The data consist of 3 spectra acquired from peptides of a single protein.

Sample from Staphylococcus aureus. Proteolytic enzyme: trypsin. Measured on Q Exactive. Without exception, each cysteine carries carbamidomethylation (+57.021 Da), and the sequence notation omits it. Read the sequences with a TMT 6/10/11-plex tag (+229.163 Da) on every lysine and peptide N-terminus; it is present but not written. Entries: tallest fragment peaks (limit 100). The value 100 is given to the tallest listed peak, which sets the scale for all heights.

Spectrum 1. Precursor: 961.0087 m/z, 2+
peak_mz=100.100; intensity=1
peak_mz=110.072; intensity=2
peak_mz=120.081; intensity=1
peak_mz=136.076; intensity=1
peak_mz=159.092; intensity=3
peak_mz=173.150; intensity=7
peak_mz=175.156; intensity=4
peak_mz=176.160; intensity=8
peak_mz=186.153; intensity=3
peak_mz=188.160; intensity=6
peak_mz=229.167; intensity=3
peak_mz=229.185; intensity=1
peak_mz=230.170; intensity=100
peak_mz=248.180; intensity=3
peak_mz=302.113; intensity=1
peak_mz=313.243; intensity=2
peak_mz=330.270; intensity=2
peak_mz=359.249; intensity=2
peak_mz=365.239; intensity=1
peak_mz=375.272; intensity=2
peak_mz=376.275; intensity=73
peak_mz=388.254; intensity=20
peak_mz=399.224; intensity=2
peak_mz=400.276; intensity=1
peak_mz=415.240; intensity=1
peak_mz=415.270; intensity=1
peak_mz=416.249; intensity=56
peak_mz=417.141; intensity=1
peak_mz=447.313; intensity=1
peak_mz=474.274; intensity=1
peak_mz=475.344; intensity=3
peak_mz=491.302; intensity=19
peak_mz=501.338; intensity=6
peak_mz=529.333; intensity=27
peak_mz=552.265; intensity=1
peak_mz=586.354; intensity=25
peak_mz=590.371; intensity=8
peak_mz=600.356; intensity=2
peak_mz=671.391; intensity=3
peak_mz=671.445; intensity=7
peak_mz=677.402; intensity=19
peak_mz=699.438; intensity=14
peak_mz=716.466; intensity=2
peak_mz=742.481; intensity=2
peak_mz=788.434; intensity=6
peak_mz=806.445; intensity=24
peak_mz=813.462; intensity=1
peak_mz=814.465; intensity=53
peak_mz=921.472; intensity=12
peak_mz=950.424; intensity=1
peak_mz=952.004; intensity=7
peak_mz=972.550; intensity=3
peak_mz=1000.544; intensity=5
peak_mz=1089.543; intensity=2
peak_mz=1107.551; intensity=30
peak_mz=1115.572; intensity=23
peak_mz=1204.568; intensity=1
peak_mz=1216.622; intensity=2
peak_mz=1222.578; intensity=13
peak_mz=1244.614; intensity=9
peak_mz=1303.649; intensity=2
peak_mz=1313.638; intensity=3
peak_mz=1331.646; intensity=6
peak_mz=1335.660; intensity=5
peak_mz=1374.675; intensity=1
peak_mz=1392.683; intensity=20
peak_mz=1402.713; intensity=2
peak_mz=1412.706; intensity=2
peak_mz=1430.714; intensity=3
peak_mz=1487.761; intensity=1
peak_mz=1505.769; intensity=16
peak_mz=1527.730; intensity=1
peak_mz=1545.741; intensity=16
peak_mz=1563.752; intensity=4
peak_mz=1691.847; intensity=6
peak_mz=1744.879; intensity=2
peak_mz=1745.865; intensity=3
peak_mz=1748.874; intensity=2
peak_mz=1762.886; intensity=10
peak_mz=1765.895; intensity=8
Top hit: WLGLDWDESVDK
Probability correct: 0.99
Marked peaks: 376.28 [y1], 491.30 [y2], 590.37 [y3], 677.40 [y4], 806.45 [y5], 921.47 [y6], 1107.55 [y7], 1222.58 [y8], 1335.66 [y9], 1392.68 [y10], 1505.77 [y11], 416.25 [b1], 529.33 [b2], 586.35 [b3], 699.44 [b4], 814.47 [b5], 1000.54 [b6], 1115.57 [b7], 1244.61 [b8], 1331.65 [b9], 1430.71 [b10], 1545.74 [b11], 359.25 [y1-17], 474.27 [y2-17], 788.43 [y5-18], 1089.54 [y7-18], 1204.57 [y8-18], 1374.68 [y10-18], 1487.76 [y11-18], 1313.64 [b9-18], 1412.71 [b10-18], 1527.73 [b11-18], 388.25 [a1], 501.34 [a2], 671.45 [a4], 972.55 [a6], 1216.62 [a8], 1303.65 [a9], 1402.71 [a10], 952.00 [precursor-18^2], 302.11 [int DW], 399.22 [int LGLD], 417.14 [int DWD], 159.09 [imm. W], 230.17 [intact tag]

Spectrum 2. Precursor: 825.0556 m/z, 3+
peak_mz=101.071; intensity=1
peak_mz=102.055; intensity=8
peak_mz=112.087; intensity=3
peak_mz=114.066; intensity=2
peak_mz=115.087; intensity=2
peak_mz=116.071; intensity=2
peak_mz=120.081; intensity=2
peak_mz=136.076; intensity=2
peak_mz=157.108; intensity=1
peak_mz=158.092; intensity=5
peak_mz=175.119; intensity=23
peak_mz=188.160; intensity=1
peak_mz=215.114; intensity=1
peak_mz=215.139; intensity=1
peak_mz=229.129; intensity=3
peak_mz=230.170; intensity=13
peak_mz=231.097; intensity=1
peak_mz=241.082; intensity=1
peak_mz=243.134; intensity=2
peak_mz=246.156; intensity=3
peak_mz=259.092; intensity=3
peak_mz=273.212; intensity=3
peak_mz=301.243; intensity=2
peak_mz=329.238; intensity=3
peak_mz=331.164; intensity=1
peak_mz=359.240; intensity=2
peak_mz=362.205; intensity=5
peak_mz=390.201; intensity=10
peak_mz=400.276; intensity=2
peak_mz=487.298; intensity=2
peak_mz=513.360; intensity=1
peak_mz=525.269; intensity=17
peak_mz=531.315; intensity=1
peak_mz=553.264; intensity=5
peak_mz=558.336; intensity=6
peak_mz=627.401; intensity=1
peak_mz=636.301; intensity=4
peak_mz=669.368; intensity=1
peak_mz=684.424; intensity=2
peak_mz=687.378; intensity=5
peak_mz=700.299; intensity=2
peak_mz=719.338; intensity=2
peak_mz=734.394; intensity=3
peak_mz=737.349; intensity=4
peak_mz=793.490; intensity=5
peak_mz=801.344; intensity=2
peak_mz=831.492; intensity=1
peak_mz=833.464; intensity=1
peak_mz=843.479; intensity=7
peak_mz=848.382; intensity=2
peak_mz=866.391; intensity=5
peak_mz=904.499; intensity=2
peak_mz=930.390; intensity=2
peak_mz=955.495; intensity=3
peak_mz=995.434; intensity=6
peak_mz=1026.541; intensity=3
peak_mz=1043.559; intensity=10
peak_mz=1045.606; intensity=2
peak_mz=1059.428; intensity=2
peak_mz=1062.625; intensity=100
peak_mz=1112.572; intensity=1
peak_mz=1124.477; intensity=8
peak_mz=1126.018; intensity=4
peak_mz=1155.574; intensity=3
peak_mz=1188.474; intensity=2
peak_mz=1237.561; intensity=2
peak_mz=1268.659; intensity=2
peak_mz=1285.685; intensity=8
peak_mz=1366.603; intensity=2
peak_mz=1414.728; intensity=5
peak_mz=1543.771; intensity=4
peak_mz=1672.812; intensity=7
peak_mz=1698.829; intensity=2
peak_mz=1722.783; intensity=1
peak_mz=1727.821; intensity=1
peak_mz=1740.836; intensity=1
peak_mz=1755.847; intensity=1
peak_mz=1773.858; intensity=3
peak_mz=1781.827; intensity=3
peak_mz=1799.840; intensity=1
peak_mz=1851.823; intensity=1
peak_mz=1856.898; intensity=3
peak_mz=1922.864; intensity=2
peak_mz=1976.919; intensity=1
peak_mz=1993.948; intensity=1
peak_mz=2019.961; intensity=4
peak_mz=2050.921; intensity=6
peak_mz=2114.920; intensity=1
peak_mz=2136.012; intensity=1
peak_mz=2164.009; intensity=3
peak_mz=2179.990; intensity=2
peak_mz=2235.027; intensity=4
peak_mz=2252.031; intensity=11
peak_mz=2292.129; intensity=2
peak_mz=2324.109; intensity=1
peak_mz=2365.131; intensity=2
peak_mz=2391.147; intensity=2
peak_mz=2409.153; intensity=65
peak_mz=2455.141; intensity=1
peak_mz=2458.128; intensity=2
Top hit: CYM(ox)TEEELEAEREAQIAR
Probability correct: 0.99
Marked peaks: 175.12 [y1], 246.16 [y2], 359.24 [y3], 487.30 [y4], 558.34 [y5], 687.38 [y6], 843.48 [y7], 1043.56 [y9], 1285.69 [y11], 1414.73 [y12], 1543.77 [y13], 1672.81 [y14], 1773.86 [y15], 390.20 [b1], 553.26 [b2], 700.30 [b3], 801.34 [b4], 930.39 [b5], 1059.43 [b6], 1188.47 [b7], 2114.92 [b15], 157.11 [y1-18], 158.09 [y1-17], 229.13 [y2-17], 669.37 [y6-18], 955.50 [y8-17], 1026.54 [y9-17], 1155.57 [y10-17], 1268.66 [y11-17], 1755.85 [y15-18], 1856.90 [y16-64], 2019.96 [y17-64], 636.30 [b3-64], 737.35 [b4-64], 866.39 [b5-64], 995.43 [b6-64], 1124.48 [b7-64], 1237.56 [b8-64], 1366.60 [b9-64], 1722.78 [b12-64], 1851.82 [b13-64], 1922.86 [b14-64], 2050.92 [b15-64], 2164.01 [b16-64], 362.21 [a1], 525.27 [a2], 101.07 [imm. Q], 102.06 [imm. E], 112.09 [imm. R-17], 136.08 [imm. Y], 230.17 [intact tag]

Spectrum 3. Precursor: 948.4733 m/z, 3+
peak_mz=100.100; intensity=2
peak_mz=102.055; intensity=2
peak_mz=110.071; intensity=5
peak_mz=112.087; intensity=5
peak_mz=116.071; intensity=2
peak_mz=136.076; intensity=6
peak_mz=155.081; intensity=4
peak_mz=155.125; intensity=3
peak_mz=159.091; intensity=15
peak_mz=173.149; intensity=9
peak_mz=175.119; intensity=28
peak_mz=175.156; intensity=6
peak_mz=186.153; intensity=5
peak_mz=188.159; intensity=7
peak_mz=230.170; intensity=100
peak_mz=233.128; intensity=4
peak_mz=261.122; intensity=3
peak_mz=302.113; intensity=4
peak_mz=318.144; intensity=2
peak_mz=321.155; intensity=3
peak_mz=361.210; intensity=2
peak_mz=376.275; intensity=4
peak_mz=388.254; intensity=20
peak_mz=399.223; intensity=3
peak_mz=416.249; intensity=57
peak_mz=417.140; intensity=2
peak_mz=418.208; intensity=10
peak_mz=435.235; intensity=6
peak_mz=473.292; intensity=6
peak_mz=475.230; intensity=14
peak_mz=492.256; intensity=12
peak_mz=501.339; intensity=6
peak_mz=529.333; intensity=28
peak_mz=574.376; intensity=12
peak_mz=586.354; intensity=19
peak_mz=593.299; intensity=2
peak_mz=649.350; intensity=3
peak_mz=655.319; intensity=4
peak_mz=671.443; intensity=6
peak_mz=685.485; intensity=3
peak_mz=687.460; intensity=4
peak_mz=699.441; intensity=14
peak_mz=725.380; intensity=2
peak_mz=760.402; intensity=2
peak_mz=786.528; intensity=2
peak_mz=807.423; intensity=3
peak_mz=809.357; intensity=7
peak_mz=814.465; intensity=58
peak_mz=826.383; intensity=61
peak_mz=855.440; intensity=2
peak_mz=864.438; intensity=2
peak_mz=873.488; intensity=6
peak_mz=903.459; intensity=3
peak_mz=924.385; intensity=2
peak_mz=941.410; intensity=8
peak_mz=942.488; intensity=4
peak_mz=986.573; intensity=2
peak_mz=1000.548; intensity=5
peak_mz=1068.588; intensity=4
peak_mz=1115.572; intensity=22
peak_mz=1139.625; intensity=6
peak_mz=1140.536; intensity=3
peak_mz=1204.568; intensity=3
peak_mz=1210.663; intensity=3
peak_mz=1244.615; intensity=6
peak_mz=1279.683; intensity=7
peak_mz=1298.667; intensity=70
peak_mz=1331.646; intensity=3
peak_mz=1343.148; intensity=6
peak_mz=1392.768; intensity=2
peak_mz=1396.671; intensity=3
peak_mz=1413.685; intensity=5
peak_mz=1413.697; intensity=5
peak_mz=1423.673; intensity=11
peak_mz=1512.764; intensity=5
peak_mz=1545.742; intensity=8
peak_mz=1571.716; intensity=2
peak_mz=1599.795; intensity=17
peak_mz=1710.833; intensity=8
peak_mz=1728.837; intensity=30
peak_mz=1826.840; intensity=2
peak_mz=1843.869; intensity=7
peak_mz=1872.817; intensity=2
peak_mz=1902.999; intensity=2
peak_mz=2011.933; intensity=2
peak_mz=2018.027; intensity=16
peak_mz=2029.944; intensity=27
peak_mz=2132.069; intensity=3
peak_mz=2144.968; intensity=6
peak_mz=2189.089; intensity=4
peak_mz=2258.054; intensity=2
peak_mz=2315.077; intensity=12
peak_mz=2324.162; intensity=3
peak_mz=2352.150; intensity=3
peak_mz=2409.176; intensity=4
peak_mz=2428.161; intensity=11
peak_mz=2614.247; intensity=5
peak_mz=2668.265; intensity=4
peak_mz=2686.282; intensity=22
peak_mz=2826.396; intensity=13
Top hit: WLGLDWDESVDKDNGYGPYR
Probability correct: 0.99
Marked peaks: 175.12 [y1], 435.24 [y3], 492.26 [y4], 655.32 [y5], 826.38 [y7], 941.41 [y8], 1298.67 [y9], 1413.70 [y10], 1512.76 [y11], 1599.80 [y12], 1728.84 [y13], 1843.87 [y14], 2029.94 [y15], 2144.97 [y16], 2258.05 [y17], 2315.08 [y18], 2428.16 [y19], 416.25 [b1], 529.33 [b2], 586.35 [b3], 699.44 [b4], 814.47 [b5], 1000.55 [b6], 1115.57 [b7], 1244.62 [b8], 1331.65 [b9], 1545.74 [b11], 1903.00 [b12], 2018.03 [b13], 2132.07 [b14], 2189.09 [b15], 2352.15 [b16], 2409.18 [b17], 321.16 [y2-17], 418.21 [y3-17], 475.23 [y4-17], 809.36 [y7-17], 924.39 [y8-17], 1396.67 [y10-17], 1710.83 [y13-18], 1826.84 [y14-17], 2011.93 [y15-18], 388.25 [a1], 501.34 [a2], 671.44 [a4], 2324.16 [a16], 155.08 [int GP], 233.13 [int PY-28], 261.12 [int PY], 302.11 [int DW], 318.14 [int YGP], 399.22 [int LGLD], 417.14 [int DWD], 473.29 [int DK], 102.06 [imm. E], 112.09 [imm. R-17], 136.08 [imm. Y], 159.09 [imm. W], 230.17 [intact tag]

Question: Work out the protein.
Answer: Glutamate--tRNA ligase (gltX, P67021).

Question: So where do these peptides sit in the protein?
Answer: WLGLDWDESVDK (65-76), WLGLDWDESVDKDNGYGPYR (65-84), CYMTEEELEAEREAQIAR (108-125).

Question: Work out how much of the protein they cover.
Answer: 38/484 residues (8%).